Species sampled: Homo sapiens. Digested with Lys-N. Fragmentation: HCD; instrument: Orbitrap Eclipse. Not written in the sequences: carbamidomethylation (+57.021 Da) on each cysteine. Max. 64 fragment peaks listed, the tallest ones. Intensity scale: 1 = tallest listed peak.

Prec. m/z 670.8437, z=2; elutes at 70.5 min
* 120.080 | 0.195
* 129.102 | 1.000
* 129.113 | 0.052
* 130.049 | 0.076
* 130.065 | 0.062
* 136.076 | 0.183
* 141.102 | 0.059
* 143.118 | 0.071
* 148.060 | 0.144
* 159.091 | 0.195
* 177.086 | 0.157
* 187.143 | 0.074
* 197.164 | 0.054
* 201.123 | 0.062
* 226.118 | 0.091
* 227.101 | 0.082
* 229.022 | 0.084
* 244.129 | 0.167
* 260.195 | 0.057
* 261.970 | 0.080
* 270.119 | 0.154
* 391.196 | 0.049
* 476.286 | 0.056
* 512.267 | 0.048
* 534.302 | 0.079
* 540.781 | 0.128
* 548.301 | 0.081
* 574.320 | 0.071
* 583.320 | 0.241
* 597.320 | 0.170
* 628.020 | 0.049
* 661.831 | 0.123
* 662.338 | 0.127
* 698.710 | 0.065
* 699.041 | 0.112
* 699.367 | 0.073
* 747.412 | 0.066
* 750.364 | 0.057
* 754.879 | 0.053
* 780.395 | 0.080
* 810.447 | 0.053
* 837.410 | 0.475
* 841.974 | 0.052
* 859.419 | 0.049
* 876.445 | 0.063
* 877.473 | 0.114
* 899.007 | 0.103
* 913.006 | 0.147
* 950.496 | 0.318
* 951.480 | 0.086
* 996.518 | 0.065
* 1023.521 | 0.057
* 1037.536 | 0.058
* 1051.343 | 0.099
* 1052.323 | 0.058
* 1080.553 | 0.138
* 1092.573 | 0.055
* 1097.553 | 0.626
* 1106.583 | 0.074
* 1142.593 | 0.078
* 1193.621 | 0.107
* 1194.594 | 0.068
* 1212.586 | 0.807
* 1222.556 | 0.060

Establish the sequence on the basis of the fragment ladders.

For the precursor at m/z 670.8437 in charge state 2+, the neutral mass is 1339.673 Da.

Reading the y ions from the C-terminus, with water plus a proton (19.018) as the start:
y1 148.060: +129.042 = E
y ion 750.364: +602.304 = a gap, left open
y ion 837.410: +87.046 = S
y ion 950.496: +113.086 = L/I
y ion 1097.553: +147.057 = F
y ion 1212.586: +115.033 = D
Last y -> MH+ (whole peptide): 128.09 = K

b ions, from the N-terminus, starting at a proton (1.007):
b2 244.129: +243.122 = a gap that could be D + K, or R + S
b3 391.196: +147.067 = F
b ion 747.412: +356.216 = a gap, left open
b ion 1023.521: +276.109 = a gap that could be E + F
b ion 1080.553: +57.032 = G
b ion 1193.621: +113.068 = L/I
Going from the last b ion to the whole peptide (MH+ minus water): 129.05 = E

The complement of y 750.364 lies 156.09 from b 747.412: R

From these steps alone: KDFLSR<gap 276.109>GLE. Leu and Ile weigh the same, so both are written L.

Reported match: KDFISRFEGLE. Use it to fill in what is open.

276.109 = FE (calculated 276.111)
Peptide mass: 1339.677 Da (calculated).

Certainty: 99%
Assignments:
| m/z | ion |
|---|---|
| 120.08 | immonium F |
| 129.11 | immonium R |
| 130.05 | y1-H2O |
| 148.06 | y1 |
| 201.12 | int(IS) |
| 226.12 | b2-H2O |
| 227.10 | b2-NH3 |
| 244.13 | b2 |
| 391.20 | b3 |
| 512.27 | b8^2 |
| 540.78 | b9^2 |
| 597.32 | b10^2 |
| 661.83 | prec-H2O^2 |
| 662.34 | prec-NH3^2 |
| 747.41 | b6 |
| 750.36 | y6 |
| 837.41 | y7 |
| 950.50 | y8 |
| 1023.52 | b8 |
| 1080.55 | b9 |
| 1097.55 | y9 |
| 1193.62 | b10 |
| 1194.59 | y10-H2O |
| 1212.59 | y10 |